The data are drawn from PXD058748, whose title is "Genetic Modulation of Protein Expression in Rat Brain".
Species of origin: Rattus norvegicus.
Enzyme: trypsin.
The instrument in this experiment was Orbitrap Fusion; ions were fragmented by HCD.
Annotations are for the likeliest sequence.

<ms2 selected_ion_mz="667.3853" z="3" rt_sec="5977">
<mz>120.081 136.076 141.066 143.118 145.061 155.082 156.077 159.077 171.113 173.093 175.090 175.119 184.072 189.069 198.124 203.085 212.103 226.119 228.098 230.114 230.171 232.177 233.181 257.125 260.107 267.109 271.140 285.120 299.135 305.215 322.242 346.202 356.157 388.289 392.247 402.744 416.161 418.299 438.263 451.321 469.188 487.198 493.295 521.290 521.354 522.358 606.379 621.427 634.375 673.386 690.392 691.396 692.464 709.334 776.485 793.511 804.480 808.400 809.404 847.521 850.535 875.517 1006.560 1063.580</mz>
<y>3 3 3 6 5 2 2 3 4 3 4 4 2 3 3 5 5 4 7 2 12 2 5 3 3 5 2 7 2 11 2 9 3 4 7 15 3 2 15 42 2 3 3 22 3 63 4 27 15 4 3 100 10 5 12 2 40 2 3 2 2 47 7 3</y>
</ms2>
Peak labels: y1 = 451.32, y2 = 522.36, y3 = 621.43, y4 = 692.46, y5 = 793.51, y6 = 850.54, b1 = 392.25, b2 = 521.29, b3 = 634.38, b4 = 691.40, b5 = 804.48, b6 = 875.52, b7 = 1006.56, b8 = 1063.58, y5-NH3 = 776.49, b4-H2O = 673.39, a2 = 493.30, a3 = 606.38, a6 = 847.52, int. GT-H2O = 141.07, int. IG-CO = 143.12, int. GS = 145.06, int. TA-H2O = 155.08, int. GT = 159.08, int. IG = 171.11, int. TA = 173.09, int. AM-CO = 175.09, int. MG = 189.07, int. AM = 203.09, int. GTA-H2O = 212.10, int. GTA = 230.11, int. AMG = 260.11, cleaved tag = 305.22
Best candidate: [+304.2071]-SEIGIAMGSGTAVAK[+304.2071] (0.99)
Calculated monoisotopic mass: 1999.1269 Da
Share of listed intensity explained: 77%
Bond coverage: 14 of 14
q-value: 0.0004
Measured neutral mass: 1999.134 Da
Order not fixed by the main ion series: none